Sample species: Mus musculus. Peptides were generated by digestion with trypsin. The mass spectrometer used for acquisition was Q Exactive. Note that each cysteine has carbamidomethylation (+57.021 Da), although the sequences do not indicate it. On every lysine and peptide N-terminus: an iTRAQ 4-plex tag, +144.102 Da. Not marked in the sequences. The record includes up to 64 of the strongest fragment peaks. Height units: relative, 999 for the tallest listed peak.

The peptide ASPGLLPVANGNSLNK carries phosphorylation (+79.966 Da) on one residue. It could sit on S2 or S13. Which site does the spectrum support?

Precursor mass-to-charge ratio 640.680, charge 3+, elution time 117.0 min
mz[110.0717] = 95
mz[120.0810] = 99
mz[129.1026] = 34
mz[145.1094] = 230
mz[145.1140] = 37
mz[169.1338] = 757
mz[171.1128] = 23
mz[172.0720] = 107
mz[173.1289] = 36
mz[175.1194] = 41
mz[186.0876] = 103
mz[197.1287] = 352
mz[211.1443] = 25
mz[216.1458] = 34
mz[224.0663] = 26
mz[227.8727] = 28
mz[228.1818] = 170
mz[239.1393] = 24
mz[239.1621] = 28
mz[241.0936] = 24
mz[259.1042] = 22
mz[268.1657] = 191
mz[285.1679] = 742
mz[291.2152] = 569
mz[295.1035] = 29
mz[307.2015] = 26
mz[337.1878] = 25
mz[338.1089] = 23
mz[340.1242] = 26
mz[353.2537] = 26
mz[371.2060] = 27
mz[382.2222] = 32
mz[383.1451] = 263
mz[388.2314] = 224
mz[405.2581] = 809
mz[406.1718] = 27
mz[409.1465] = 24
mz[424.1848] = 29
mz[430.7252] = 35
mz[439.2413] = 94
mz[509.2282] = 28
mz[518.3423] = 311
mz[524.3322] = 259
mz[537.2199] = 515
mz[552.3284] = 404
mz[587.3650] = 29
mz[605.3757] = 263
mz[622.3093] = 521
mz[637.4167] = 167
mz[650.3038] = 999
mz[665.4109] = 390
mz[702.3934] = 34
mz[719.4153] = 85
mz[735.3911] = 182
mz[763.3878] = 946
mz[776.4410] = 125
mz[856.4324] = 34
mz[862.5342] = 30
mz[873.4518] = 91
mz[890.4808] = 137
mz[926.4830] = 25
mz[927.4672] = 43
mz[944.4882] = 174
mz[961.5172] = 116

The site is S2: AS(ph)PGLLPVANGNSLNK. Judged by b4 at 537.2199, b5 at 650.3038 and b6 at 763.3878, the fit is to S2 and not to S13.

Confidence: confident, 99%
Matched peaks: 145.11 (cleaved tag), 169.13 (PV-CO internal), 171.11 (GL internal), 172.07 (NG internal), 186.09 (AN internal), 197.13 (PV internal), 211.14 (LP internal), 216.15 (b1), 241.09 (GNS-H2O internal), 259.10 (GNS internal), 268.17 (PGL internal), 285.17 (b2-H3PO4), 291.22 (y1), 382.22 (b3-H3PO4), 383.15 (b2), 388.23 (y2-NH3), 405.26 (y2), 439.24 (b4-H3PO4), 509.23 (a4), 518.34 (y3), 537.22 (b4), 552.33 (b5-H3PO4), 587.37 (y4-H2O), 605.38 (y4), 622.31 (a5), 650.30 (b5), 665.41 (b6-H3PO4), 702.39 (y5-NH3), 719.42 (y5), 735.39 (a6), 763.39 (b6), 776.44 (y6), 873.45 (y7-NH3), 890.48 (y7), 944.49 (y8-NH3), 961.52 (y8)